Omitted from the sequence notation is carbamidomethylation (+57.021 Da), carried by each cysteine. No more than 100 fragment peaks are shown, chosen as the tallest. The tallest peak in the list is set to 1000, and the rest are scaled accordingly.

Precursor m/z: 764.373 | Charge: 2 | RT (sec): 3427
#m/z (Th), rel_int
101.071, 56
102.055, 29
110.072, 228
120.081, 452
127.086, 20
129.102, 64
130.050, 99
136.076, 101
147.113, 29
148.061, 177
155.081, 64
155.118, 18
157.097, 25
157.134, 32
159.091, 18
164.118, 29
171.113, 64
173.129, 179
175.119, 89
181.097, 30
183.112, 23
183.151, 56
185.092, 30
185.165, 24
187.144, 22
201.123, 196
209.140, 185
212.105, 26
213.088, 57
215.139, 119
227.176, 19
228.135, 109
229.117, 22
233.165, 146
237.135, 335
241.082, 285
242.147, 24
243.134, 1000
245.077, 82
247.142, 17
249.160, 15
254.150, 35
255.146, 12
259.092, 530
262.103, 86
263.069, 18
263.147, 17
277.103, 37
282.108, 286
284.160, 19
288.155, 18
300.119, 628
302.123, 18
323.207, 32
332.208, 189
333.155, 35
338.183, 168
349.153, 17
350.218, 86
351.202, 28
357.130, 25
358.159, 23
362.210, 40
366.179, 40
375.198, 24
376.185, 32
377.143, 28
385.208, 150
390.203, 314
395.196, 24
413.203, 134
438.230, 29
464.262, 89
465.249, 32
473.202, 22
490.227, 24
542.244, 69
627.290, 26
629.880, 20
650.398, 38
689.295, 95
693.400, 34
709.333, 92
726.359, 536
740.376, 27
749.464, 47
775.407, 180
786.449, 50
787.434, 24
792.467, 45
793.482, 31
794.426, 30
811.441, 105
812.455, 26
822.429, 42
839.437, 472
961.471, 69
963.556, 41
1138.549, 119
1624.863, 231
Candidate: HVINFDLPSDIEE, 99%
Mods: none
Share of listed intensity explained: 50%
Backbone bonds with an ion: 8 of 12
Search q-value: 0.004
Observed mass: 1526.731 Da
Specificity: one end was not made by the enzyme
Order not shown by the fragments: H1-V2, F5-D6, P8-D10
Annotated peaks: 148.061 [y1], 277.103 [y2], 689.295 [y6], 237.135 [b2], 350.218 [b3], 464.262 [b4], 726.359 [b6], 839.437 [b7], 1138.549 [b10], 130.050 [y1-H2O], 259.092 [y2-H2O], 332.208 [b3-H2O], 709.333 [b6-NH3], 822.429 [b7-NH3], 209.140 [a2], 811.441 [a7], 282.108 [int(PSD-H2O)], 300.119 [int(PSD)], 358.159 [int(DIE)], 376.185 [int(FDL)], 377.143 [int(NFD)], 413.203 [int(DLPS)], 490.227 [int(INFD)], 542.244 [int(PSDIE)], 102.055 [immonium E], 110.072 [immonium H], 120.081 [immonium F]

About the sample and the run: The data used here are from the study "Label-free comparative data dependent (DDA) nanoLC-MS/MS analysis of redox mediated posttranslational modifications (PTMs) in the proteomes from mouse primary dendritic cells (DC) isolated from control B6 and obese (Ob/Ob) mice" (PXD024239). Taxonomy: Mus musculus. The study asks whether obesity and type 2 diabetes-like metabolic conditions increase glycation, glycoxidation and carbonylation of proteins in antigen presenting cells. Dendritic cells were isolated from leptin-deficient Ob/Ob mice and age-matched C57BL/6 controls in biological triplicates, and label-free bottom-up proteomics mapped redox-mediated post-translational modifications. The proteins underwent trypsin digestion. Instrument used: Q Exactive HF.